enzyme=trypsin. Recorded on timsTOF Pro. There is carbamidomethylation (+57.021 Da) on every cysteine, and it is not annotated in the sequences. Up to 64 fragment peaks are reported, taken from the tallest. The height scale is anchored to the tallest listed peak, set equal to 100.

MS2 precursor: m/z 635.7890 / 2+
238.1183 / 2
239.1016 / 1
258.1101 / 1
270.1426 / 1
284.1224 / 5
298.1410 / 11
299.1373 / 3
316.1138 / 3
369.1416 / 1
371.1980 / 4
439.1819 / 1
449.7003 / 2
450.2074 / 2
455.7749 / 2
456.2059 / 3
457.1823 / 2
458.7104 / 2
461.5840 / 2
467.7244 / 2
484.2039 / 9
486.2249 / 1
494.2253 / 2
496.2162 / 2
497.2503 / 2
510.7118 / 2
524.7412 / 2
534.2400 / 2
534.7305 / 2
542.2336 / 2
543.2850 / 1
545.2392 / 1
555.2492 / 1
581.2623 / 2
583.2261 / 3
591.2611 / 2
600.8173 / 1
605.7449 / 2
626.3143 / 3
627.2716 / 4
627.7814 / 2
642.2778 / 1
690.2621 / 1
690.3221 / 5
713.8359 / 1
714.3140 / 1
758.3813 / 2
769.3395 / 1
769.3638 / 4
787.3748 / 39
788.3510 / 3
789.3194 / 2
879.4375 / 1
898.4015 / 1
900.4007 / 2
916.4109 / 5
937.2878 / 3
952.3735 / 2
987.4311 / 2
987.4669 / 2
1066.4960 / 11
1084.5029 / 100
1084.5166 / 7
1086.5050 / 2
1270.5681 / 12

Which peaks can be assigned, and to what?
{"b3": 284.1224, "int EPA": 298.1410, "y3": 371.1980, "y8-H2O++": 449.7003, "a5": 456.2059, "int GFDH": 457.1823, "y8++": 458.7104, "b5": 484.2039, "y4": 486.2249, "y9++": 494.2253, "y10-NH3++": 534.2400, "b6": 581.2623, "precursor-NH3++": 627.2716, "y6": 690.3221, "y7-H2O": 769.3638, "y7": 787.3748, "y8-H2O": 898.4015, "y8": 916.4109, "y9": 987.4669, "y10-H2O": 1066.4960, "y10": 1084.5029, "precursor": 1270.5681}

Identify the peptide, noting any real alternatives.
GEPAEPGFDHSK
Confidence in the match: near certain, 99%

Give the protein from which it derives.
Methyltransferase (CCNA_02339, A0A0H3C9K3), residues 269 to 280.

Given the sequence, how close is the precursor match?
A theoretical m/z of 635.7886 puts the error at +0.7 ppm.

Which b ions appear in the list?
b3, b5 and b6.